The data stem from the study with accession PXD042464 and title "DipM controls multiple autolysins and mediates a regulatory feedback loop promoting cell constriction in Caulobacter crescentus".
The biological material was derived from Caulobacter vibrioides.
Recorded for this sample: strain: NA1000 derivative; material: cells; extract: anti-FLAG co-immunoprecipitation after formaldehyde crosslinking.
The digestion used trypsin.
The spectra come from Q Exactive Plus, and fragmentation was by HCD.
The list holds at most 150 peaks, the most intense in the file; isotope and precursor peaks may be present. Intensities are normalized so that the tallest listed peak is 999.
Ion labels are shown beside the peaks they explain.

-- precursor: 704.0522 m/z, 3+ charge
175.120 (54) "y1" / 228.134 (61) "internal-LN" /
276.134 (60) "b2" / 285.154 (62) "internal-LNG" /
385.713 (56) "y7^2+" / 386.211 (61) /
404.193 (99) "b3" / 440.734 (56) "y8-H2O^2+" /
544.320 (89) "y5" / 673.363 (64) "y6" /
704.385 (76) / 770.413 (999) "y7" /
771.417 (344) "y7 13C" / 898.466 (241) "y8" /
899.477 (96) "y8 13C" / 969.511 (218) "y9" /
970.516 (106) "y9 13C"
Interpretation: FQQLLNGLNIAQPENAIAR [90%]
Monoisotopic mass: 2109.1331 Da; Error: +0.8 ppm; Matched intensity: 95%; Taxon: Caulobacter vibrioides; Residues whose order the peaks leave open: F1-Q2, L4-I10, N15-A18